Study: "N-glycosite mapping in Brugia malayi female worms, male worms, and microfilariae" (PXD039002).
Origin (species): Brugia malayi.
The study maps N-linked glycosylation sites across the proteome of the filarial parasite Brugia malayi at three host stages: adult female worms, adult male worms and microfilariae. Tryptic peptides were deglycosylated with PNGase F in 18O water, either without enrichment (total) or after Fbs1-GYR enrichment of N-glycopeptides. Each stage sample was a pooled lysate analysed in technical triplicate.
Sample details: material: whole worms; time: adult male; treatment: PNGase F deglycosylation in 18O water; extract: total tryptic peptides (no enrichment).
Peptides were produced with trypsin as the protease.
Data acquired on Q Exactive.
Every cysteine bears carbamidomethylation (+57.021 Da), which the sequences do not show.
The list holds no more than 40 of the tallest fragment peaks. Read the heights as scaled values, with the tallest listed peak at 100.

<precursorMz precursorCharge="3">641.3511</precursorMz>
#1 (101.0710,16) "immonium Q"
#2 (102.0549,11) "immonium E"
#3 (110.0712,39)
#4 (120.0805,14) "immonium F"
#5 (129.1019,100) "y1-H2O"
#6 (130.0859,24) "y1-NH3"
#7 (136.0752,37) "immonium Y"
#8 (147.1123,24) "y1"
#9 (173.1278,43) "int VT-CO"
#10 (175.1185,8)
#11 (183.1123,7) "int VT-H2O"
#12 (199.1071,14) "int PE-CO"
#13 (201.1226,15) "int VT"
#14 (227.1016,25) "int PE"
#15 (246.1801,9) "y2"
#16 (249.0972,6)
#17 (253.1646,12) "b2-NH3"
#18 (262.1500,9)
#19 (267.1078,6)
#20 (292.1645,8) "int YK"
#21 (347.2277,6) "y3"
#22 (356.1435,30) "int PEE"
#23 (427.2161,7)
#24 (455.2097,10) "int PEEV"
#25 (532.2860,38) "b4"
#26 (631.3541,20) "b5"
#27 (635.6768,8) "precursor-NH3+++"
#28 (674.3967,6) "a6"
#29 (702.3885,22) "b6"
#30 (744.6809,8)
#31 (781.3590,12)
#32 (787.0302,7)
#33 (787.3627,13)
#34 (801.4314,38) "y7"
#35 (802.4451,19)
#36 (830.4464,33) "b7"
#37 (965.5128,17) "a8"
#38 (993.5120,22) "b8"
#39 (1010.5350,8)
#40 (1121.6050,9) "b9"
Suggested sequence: LRFDVAQYKPEEVTVK
Confidence: secure, 99%
Precursor mass error: +0.3 ppm
Cleavages seen: 9 of 15
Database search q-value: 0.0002
Species: Brugia malayi
Observed mass: 1921.031 Da
Residues the ladder does not order: L1-D4, P10-V13